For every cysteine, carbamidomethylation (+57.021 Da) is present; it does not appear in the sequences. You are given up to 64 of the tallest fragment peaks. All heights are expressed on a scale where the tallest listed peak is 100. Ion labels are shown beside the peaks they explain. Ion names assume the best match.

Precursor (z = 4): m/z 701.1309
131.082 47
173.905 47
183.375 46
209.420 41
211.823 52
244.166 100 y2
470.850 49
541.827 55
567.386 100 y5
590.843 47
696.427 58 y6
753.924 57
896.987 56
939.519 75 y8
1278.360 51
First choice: DRTKSSISSKKSSIQSAANEEPLLPK, probability 0.60; else something else, probability 0.40
Measured neutral mass: 2800.494 Da

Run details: The sample was obtained from Trichoplusia ni. The sample: strain: High Five cells; material: purified recombinant human UBR4/KCMF1/CALM1 complex with copurified insect proteins; extract: HisTrap affinity and size-exclusion purification. Digestion protease: Asp-N. Spectra were acquired by HCD fragmentation; the instrument was Orbitrap Exploris 480.